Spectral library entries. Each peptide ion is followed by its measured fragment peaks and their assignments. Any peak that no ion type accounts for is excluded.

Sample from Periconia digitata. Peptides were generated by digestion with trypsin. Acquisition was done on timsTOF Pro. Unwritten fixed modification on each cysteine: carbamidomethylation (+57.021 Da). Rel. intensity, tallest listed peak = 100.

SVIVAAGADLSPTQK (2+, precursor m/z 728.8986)
271.136	2	int(AAGA)
300.187	19	b3
399.255	19	b4
452.283	5	b5-18
470.292	19	b5
473.268	32	y4
523.328	5	b6-18
529.779	2	y11^2
541.325	14	b6
560.297	22	y5
570.299	2	y12-18^2
598.340	8	b7
651.367	3	b8-18
669.383	5	b8
673.377	9	y6
784.403	3	b9
788.407	19	y7
859.445	29	y8
897.495	2	b10
916.465	99	y9
966.516	3	b11-18
970.484	2	y10-17
984.517	4	b11
987.505	68	y10
1058.539	100	y11
1157.614	35	y12
1270.713	6	y13
Est. probability: 0.99